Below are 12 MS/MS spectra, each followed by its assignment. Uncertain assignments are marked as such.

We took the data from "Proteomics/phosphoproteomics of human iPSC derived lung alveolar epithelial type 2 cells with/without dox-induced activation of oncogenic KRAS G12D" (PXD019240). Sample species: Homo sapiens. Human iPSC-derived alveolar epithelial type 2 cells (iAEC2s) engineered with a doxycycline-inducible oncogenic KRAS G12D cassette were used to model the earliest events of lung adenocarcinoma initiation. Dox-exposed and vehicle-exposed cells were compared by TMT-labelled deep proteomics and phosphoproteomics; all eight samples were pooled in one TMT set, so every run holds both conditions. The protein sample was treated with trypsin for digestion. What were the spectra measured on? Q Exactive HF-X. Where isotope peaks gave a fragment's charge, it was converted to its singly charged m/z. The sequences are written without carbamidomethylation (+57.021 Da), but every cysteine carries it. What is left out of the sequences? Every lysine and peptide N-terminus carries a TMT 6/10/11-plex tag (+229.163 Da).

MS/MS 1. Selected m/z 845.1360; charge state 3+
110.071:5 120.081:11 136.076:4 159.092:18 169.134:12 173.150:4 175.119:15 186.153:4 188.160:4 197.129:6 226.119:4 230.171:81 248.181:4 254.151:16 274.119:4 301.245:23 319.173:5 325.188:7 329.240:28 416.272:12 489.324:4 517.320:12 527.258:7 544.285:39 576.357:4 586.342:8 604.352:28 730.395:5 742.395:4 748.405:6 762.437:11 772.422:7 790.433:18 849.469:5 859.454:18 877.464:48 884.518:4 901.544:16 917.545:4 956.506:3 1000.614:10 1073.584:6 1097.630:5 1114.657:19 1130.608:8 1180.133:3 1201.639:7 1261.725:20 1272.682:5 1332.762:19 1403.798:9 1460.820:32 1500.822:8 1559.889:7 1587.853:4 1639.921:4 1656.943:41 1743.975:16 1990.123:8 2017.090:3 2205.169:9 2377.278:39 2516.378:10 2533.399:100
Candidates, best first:
1. VSTSWSPVGAAFNVKPQGSR - 0.99
Fragment assignments: [(120.08, "F immonium"), (159.09, "W immonium"), (169.13, "PV-CO internal"), (175.12, "y1+"), (197.13, "PV internal"), (226.12, "PQ internal"), (230.17, "intact tag"), (254.15, "PVG internal"), (274.12, "SW internal"), (301.25, "a1+"), (319.17, "y3+"), (325.19, "PVGA internal"), (329.24, "b1+"), (416.27, "b2+"), (489.32, "a3+"), (517.32, "b3+"), (527.26, "y5-NH3+"), (544.29, "y5+"), (576.36, "a4+"), (586.34, "b4-H2O+"), (604.35, "b4+"), (762.44, "a5+"), (772.42, "b5-H2O+"), (790.43, "b5+"), (849.47, "a6+"), (859.45, "b6-H2O+"), (877.46, "b6+"), (884.52, "y6-NH3+"), (901.54, "y6+"), (956.51, "b7-H2O+"), (1000.61, "y7+"), (1073.58, "b8+"), (1097.63, "y8-NH3+"), (1114.66, "y8+"), (1130.61, "b9+"), (1201.64, "b10+"), (1261.73, "y9+"), (1272.68, "b11+"), (1332.76, "y10+"), (1403.80, "y11+"), (1460.82, "y12+"), (1559.89, "y13+"), (1639.92, "y14-NH3+"), (1656.94, "y14+"), (1743.98, "y15+"), (1990.12, "b15+"), (2017.09, "y17+"), (2205.17, "y19+"), (2533.40, "precursor+")]

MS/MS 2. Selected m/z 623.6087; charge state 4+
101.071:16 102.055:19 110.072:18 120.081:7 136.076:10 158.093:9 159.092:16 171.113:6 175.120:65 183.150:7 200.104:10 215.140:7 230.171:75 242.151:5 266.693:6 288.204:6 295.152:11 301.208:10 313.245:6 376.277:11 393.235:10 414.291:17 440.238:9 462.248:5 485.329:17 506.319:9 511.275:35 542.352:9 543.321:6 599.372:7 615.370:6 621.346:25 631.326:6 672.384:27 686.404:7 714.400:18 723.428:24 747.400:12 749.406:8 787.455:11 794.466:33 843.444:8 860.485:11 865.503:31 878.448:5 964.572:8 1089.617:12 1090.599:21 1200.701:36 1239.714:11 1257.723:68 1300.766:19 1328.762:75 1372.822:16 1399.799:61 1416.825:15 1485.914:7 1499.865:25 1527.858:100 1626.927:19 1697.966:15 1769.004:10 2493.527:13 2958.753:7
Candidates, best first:
1. AIAGGDEKGAAQVAAVLAQHR - 0.99
Fragment assignments: [(101.07, "Q immonium"), (102.06, "E immonium"), (110.07, "H immonium"), (158.09, "y1-NH3+"), (171.11, "VA internal"), (175.12, "y1+"), (200.10, "AQ internal"), (230.17, "intact tag"), (242.15, "IAG internal"), (295.15, "y2-NH3+"), (301.21, "b1+"), (414.29, "b2+"), (440.24, "y3+"), (485.33, "b3+"), (511.28, "y4+"), (542.35, "b4+"), (599.37, "b5+"), (615.37, "EKGA internal"), (686.40, "a6+"), (714.40, "b6+"), (723.43, "y6+"), (794.47, "y7+"), (843.44, "b7+"), (865.50, "y8+"), (964.57, "y9+"), (1200.70, "b8+"), (1239.71, "b9-H2O+"), (1257.72, "b9+"), (1300.77, "a10+"), (1328.76, "b10+"), (1399.80, "b11+"), (1499.87, "a12+"), (1527.86, "b12+"), (1626.93, "b13+"), (1697.97, "b14+"), (1769.00, "b15+")]

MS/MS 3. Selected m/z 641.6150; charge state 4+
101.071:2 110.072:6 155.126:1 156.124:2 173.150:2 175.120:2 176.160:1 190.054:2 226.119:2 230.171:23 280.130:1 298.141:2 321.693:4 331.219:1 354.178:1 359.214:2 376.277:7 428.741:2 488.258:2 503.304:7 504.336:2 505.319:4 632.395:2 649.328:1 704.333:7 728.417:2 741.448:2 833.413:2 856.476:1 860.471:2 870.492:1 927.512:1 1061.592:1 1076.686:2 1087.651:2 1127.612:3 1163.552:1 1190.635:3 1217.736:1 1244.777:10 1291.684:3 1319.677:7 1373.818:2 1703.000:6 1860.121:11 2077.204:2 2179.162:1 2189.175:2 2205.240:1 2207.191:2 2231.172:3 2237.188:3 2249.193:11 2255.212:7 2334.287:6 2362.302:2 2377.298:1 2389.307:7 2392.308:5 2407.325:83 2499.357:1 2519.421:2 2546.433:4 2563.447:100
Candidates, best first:
1. EETDKEEPASKQQK - 0.99
Fragment assignments: [(101.07, "Q immonium"), (230.17, "intact tag"), (331.22, "a1+"), (359.21, "b1+"), (376.28, "y1+"), (488.26, "b2+"), (504.34, "y2+"), (632.40, "y3+"), (704.33, "b4+"), (1061.59, "b5+"), (1076.69, "y5+"), (1190.64, "b6+"), (1244.78, "y7+"), (1291.68, "a7+"), (1319.68, "b7+"), (1373.82, "y8+"), (1860.12, "y10+"), (2205.24, "y13+"), (2563.45, "precursor+")]

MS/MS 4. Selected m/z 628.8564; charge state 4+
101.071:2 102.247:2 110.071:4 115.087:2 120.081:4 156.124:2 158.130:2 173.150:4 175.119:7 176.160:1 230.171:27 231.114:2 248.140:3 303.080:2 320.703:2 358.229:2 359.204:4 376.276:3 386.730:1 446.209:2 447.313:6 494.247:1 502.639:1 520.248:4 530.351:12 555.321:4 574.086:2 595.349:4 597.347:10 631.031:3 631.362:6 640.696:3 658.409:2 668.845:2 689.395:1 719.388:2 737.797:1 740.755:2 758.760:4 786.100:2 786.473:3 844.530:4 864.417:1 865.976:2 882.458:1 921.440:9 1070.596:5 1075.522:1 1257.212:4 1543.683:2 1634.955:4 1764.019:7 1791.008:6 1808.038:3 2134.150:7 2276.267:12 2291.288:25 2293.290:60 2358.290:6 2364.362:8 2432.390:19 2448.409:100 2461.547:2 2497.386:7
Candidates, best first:
1. QKETAKCEQQM(ox)AK - 0.90
Fragment assignments: [(101.07, "Q immonium"), (230.17, "intact tag"), (358.23, "b1+"), (376.28, "y1+"), (447.31, "y2+"), (530.35, "y3-CH4SO+"), (658.41, "y4-CH4SO+"), (786.47, "y5-CH4SO+"), (844.53, "b3+"), (1791.01, "b9+")]

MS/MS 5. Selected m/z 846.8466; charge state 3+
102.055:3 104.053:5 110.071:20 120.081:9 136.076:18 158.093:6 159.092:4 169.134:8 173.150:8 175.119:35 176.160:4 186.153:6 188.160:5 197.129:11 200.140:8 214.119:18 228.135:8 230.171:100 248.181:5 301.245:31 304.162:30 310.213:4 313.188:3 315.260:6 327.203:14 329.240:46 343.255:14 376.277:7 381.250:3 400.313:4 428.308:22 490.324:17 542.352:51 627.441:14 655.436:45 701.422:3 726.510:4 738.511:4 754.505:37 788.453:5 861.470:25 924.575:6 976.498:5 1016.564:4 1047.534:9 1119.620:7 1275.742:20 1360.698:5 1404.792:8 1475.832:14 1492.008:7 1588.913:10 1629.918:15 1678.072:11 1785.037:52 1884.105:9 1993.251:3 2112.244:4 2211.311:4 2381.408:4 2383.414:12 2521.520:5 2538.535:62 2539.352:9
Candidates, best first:
1. VVNIVPVIAKADTLTLEER - 0.99
Fragment assignments: [(102.06, "E immonium"), (158.09, "y1-NH3+"), (169.13, "VP-CO internal"), (175.12, "y1+"), (197.13, "VP internal"), (200.14, "NI-CO internal"), (214.12, "VN internal"), (228.14, "NI internal"), (230.17, "intact tag"), (301.25, "a1+"), (304.16, "y2+"), (310.21, "IVP internal"), (327.20, "VNI internal"), (329.24, "b1+"), (381.25, "PVIA internal"), (400.31, "a2+"), (428.31, "b2+"), (542.35, "b3+"), (627.44, "a4+"), (655.44, "b4+"), (726.51, "a5+"), (738.51, "PVIAK internal"), (754.51, "b5+"), (861.47, "y7+"), (976.50, "y8+"), (1047.53, "y9+"), (1404.79, "y10+"), (1475.83, "y11+"), (1492.01, "b10+"), (1588.91, "y12+"), (1678.07, "b12+"), (1785.04, "y14+"), (1884.11, "y15+"), (1993.25, "b15+"), (2538.54, "precursor+")]

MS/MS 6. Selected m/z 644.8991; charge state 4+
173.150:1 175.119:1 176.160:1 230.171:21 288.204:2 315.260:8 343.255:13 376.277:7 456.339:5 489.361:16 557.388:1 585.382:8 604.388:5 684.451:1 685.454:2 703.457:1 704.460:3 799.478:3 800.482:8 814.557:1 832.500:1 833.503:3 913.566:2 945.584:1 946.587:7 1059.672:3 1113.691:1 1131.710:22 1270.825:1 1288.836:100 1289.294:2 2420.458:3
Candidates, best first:
1. NKLVQTAELTKVFEIR - 0.60
2. other - 0.40
Fragment assignments: [(175.12, "y1+"), (230.17, "intact tag"), (288.20, "y2+"), (684.45, "b2-NH3+"), (814.56, "b3+")]

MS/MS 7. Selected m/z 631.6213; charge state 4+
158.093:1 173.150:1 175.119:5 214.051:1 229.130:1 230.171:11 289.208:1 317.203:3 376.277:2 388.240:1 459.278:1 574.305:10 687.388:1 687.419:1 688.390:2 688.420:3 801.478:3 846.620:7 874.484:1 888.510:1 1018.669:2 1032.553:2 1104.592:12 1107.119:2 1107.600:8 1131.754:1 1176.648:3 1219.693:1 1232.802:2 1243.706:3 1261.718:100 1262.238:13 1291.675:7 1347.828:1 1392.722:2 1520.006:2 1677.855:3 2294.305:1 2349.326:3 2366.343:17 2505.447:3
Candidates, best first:
1. VKCNTDDTIGDLKK - 0.90
Fragment assignments: [(230.17, "intact tag"), (376.28, "y1+"), (846.62, "y3+"), (1018.67, "y5+"), (1131.75, "y6+"), (1176.65, "b6+"), (1232.80, "y7+"), (1262.24, "precursor++"), (1291.68, "b7+"), (1347.83, "y8+"), (1392.72, "b8+"), (1677.86, "b11+")]

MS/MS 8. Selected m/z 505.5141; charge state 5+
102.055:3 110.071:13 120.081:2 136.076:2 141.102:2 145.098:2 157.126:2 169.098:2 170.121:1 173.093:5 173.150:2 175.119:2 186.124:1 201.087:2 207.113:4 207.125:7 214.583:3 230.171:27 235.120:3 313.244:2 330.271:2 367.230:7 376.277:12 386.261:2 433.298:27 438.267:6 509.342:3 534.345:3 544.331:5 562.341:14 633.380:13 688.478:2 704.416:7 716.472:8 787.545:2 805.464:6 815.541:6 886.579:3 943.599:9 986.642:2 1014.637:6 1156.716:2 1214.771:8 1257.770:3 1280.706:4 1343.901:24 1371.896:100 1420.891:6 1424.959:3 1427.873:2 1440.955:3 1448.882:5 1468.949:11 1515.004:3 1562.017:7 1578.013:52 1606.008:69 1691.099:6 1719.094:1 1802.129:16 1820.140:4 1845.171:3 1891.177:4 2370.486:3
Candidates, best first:
1. KEVAGAKPHITAAEGK - 0.99
Fragment assignments: [(102.06, "E immonium"), (110.07, "H immonium"), (145.10, "TA-CO internal"), (173.09, "TA internal"), (201.09, "AE internal"), (207.13, "PH-CO internal"), (230.17, "intact tag"), (235.12, "PH internal"), (376.28, "y1+"), (433.30, "y2+"), (544.33, "y3-H2O+"), (562.34, "y3+"), (633.38, "y4+"), (688.48, "a2+"), (704.42, "y5+"), (716.47, "b2+"), (787.55, "a3+"), (805.46, "y6+"), (815.54, "b3+"), (886.58, "b4+"), (943.60, "b5+"), (986.64, "a6+"), (1014.64, "b6+"), (1343.90, "a7+"), (1371.90, "b7+"), (1440.96, "a8+"), (1468.95, "b8+"), (1578.01, "a9+"), (1606.01, "b9+"), (1691.10, "a10+"), (1719.09, "b10+"), (1802.13, "b11-H2O+"), (1820.14, "b11+"), (1891.18, "b12+")]

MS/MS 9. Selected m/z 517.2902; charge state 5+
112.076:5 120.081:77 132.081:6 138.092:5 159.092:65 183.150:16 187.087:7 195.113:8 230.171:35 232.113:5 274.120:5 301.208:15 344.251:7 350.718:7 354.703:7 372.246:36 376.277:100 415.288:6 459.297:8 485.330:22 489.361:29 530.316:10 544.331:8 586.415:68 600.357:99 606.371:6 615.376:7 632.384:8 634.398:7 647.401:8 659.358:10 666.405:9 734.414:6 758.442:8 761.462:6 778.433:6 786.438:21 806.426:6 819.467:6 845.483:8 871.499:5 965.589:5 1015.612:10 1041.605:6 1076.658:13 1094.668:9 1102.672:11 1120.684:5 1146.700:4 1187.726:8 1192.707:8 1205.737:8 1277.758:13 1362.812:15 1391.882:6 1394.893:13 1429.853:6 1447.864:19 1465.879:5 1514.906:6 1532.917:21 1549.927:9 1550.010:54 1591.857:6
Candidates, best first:
1. AAIDWFDGKEFSGNPIK - 0.99
Fragment assignments: [(120.08, "F immonium"), (159.09, "W immonium"), (230.17, "intact tag"), (301.21, "b1+"), (344.25, "a2+"), (372.25, "b2+"), (376.28, "y1+"), (415.29, "GK internal"), (485.33, "b3+"), (489.36, "y2+"), (530.32, "DGK internal"), (544.33, "GKE internal"), (586.42, "y3+"), (600.36, "b4+"), (659.36, "DGKE internal"), (758.44, "a5+"), (786.44, "b5+"), (1591.86, "b10+")]

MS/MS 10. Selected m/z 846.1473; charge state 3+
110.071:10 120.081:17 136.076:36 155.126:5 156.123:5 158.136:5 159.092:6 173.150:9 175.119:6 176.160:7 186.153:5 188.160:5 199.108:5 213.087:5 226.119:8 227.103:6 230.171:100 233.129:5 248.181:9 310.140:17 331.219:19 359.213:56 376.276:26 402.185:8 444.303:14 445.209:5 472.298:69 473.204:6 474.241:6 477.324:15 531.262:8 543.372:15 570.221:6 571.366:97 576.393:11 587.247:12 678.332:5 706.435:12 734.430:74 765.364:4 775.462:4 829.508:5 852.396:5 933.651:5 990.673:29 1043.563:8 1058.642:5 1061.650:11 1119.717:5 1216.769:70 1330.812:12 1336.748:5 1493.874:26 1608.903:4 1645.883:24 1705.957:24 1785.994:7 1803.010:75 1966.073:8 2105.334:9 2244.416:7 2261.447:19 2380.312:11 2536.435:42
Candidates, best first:
1. ELVYPPDYNPEGKVTK - 0.99
Fragment assignments: [(136.08, "Y immonium"), (199.11, "PE-CO internal"), (213.09, "PD internal"), (227.10, "PE internal"), (230.17, "intact tag"), (310.14, "PPD internal"), (331.22, "a1+"), (359.21, "b1+"), (376.28, "y1+"), (444.30, "a2+"), (472.30, "b2+"), (473.20, "YPPD internal"), (477.32, "y2+"), (543.37, "a3+"), (571.37, "b3+"), (576.39, "y3+"), (587.25, "PPDYN internal"), (706.44, "a4+"), (734.43, "b4+"), (933.65, "y4+"), (990.67, "y5+"), (1043.56, "b7+"), (1119.72, "y6+"), (1216.77, "y7+"), (1330.81, "y8+"), (1493.87, "y9+"), (1608.90, "y10+"), (1705.96, "y11+"), (1785.99, "y12-NH3+"), (1803.01, "y12+"), (1966.07, "y13+"), (2536.44, "precursor+")]

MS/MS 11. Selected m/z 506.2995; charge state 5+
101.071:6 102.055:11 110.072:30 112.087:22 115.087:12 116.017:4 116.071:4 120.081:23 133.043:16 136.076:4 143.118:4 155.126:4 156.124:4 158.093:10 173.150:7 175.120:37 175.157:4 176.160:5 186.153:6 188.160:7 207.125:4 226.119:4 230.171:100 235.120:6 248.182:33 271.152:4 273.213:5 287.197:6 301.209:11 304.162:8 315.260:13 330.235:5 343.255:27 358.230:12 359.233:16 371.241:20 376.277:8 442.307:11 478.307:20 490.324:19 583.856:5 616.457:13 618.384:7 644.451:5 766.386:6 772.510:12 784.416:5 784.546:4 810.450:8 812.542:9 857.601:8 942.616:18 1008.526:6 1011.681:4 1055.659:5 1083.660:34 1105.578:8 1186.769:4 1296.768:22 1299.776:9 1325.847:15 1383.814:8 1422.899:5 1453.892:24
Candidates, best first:
1. GKAGLGLGGRPPPQPPREER - 0.90
Fragment assignments: [(101.07, "Q immonium"), (102.06, "E immonium"), (112.09, "R-NH3 immonium"), (158.09, "y1-NH3+"), (175.12, "y1+"), (230.17, "intact tag"), (304.16, "y2+"), (616.46, "a2+"), (644.45, "b2+"), (766.39, "y6-NH3+"), (772.51, "b4+"), (942.62, "b6+"), (1008.53, "y8+"), (1105.58, "y9+"), (1325.85, "b10+"), (1422.90, "b11+")]

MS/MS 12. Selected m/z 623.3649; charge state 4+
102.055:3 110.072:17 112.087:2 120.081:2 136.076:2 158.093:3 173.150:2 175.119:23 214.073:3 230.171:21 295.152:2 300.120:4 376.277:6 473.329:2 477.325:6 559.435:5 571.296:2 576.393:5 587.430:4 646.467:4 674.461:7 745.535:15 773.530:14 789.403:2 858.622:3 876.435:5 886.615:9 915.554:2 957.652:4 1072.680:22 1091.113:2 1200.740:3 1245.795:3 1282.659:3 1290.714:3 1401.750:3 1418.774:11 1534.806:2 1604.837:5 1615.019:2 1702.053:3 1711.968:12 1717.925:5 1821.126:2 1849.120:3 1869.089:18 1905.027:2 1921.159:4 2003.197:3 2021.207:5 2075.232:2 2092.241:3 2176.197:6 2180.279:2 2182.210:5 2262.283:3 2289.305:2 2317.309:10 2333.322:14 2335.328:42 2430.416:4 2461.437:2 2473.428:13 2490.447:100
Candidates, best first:
1. KSVLADQGKSFATASHR - 0.99
Fragment assignments: [(110.07, "H immonium"), (112.09, "R-NH3 immonium"), (120.08, "F immonium"), (158.09, "y1-NH3+"), (175.12, "y1+"), (230.17, "intact tag"), (295.15, "y2-NH3+"), (559.44, "a1+"), (571.30, "y5+"), (587.43, "b1+"), (646.47, "a2+"), (674.46, "b2+"), (745.54, "a3+"), (773.53, "b3+"), (789.40, "y7+"), (858.62, "a4+"), (876.44, "y8+"), (886.62, "b4+"), (957.65, "b5+"), (1072.68, "b6+"), (1200.74, "b7+"), (1290.71, "y10+"), (1401.75, "y11-NH3+"), (1418.77, "y11+"), (1604.84, "y13+"), (1615.02, "b9+"), (1702.05, "b10+"), (1717.93, "y14+"), (1821.13, "a11+"), (1849.12, "b11+"), (2003.20, "b13-H2O+"), (2021.21, "b13+"), (2075.23, "b14-NH3+"), (2092.24, "b14+"), (2490.45, "precursor+")]